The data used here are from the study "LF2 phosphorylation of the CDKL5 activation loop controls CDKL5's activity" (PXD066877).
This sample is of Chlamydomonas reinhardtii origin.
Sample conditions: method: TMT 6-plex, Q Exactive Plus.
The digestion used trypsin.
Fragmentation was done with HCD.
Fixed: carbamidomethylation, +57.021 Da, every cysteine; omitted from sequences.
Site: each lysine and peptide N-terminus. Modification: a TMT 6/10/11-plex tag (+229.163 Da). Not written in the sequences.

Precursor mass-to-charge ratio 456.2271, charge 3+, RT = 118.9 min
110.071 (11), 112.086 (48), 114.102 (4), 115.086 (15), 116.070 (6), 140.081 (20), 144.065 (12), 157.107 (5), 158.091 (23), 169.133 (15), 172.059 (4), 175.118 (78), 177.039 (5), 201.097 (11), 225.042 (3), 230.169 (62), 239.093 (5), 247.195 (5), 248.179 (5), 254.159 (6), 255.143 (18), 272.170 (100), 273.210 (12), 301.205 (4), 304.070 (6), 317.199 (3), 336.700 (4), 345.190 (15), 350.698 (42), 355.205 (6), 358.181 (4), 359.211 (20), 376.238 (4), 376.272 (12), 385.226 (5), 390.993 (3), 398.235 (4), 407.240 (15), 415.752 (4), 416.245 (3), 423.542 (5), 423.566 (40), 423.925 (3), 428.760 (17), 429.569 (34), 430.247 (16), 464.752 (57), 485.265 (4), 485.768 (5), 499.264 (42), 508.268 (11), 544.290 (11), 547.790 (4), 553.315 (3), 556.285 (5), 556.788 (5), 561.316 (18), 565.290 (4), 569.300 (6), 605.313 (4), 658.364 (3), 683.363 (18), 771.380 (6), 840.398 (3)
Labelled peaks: 175.118 = y1 +R | 272.170 = y2 +P | 359.211 = b1 +E | 430.247 = b2 +A | 544.290 = b3 +N | 350.698 = b4 2+ +R | 407.240 = b5 2+ +L | 464.752 = b6 2+ +D | 157.107 = y1-H2O | 158.091 = y1-NH3 | 254.159 = y2-H2O | 255.143 = y2-NH3 | 569.300 = y5-H3PO4 | 683.363 = b4-NH3 | 398.235 = b5-H2O 2+ | 499.264 = b7-H3PO4 2+ | 547.790 = b8-H3PO4 2+ | 423.566 = p-H3PO4 3+ | 112.086 = R-NH3 immonium | 230.169 = tag ion
Best candidate: EANRLDS[Phospho]PR, 99%
Modified residues: phosphorylation on S7; Precursor error: -0.7 ppm; Explained intensity: 65%; Bonds covered: 8 of 8